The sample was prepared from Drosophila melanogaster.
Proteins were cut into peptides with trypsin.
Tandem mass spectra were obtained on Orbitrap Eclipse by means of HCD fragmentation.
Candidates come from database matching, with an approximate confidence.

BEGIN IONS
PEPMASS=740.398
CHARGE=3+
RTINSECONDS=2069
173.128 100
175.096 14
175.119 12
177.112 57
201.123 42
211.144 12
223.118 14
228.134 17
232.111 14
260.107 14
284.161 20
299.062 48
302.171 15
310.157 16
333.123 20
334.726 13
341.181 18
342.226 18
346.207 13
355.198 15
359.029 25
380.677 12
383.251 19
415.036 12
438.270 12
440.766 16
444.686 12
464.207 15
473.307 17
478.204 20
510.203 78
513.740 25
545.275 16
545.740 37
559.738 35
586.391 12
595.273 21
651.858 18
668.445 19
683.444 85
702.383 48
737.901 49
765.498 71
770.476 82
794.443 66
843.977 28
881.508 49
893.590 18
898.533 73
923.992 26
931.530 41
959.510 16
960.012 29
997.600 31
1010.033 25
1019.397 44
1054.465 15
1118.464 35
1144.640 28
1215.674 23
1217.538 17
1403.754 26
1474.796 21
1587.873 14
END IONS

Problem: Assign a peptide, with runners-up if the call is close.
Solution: SITAC[Carbamidomethyl]VLATSANVTSQRLAGAK
Confidence: almost certain

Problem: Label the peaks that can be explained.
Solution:
173.128: a2
201.123: b2
284.161: b3-H2O
302.171: b3
333.123: int TAC[Carbamidomethyl]
346.207: y4
355.198: b4-H2O
651.858: y13++
702.383: y14++
737.901: y15++
794.443: y16++
843.977: y17++
923.992: y18++
931.530: y9
959.510: y19++
960.012: y19++ 13C
1010.033: y20++
1144.640: y11
1215.674: y12
1403.754: y14
1474.796: y15
1587.873: y16

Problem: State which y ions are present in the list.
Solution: y4, y9, y11, y12, y13, y14, y15, y16, y17, y18, y19 and y20.

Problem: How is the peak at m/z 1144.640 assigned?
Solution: Ion: y11. m/z: 1144.640. Corresponds to the last 11 residues (NVTSQRLAGAK), charge 1+.